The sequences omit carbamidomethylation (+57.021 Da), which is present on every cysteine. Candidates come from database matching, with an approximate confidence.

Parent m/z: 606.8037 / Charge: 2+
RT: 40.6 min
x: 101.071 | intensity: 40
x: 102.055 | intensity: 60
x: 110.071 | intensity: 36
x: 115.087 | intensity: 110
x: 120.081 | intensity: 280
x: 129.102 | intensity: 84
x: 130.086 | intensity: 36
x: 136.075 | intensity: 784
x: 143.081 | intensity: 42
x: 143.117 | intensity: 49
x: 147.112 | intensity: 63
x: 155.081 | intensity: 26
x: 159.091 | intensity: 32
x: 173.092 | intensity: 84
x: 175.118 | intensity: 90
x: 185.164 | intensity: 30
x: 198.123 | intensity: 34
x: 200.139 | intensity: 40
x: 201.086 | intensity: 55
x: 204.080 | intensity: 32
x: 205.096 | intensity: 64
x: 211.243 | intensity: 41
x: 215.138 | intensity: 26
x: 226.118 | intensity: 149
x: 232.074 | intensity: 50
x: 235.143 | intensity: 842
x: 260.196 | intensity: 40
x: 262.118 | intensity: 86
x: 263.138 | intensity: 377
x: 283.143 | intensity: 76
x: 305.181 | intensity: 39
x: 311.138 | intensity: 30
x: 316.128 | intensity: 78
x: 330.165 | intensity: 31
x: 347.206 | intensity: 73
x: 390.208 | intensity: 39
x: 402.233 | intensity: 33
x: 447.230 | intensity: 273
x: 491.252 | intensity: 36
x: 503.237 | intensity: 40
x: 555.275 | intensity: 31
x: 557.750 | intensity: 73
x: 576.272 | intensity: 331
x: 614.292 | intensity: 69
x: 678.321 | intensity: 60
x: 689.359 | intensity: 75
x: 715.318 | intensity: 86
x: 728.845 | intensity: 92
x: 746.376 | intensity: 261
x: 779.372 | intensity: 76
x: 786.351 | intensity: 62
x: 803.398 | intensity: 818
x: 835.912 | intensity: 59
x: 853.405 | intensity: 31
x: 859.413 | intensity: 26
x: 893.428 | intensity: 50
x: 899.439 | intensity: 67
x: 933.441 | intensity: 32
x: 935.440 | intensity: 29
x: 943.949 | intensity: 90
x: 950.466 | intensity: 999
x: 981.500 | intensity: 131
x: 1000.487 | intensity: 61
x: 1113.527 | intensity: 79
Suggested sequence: VYFGGIEGGGTR
Assignment confidence: high, 99%
Close rivals: none close
Elemental formula: C54H81N15O17
Theoretical neutral mass: 1211.5935 Da
Mass error: -0.5 ppm
Bond coverage: 9 of 11
Protein: N-acetyl-D-glucosamine kinase (LOC116301978, A0A6P8IJX4)
Order taken from the database: G9-T11
Matched peaks: 175.118 y1 | 390.208 y4 | 447.230 y5 | 576.272 y6 | 689.359 y7 | 746.376 y8 | 803.398 y9 | 950.466 y10 | 1113.527 y11 | 263.138 b2 | 933.441 y10-NH3 | 235.143 a2 | 205.096 int. FG | 262.118 int. FGG | 283.143 int. YF-CO | 311.138 int. YF | 102.055 imm. E | 120.081 imm. F | 136.075 imm. Y

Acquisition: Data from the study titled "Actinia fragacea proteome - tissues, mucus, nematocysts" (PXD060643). The biological source of the sample is Actinia fragacea. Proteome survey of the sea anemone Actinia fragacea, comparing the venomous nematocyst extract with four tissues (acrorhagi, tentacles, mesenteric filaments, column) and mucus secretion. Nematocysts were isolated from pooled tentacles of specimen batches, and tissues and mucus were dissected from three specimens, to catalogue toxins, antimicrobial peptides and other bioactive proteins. SDT lysis with sonication (tissues homogenised), FASP with trypsin digestion, C18 desalting; nano-LC-MS/MS on PepMap C18 column, Q Exactive HF, positive mode, data-dependent top-15 acquisition. Conditions of this sample: material: nematocysts; extract: SDT buffer protein extract, trypsin digest. Digested with trypsin. The spectra were recorded on Q Exactive HF.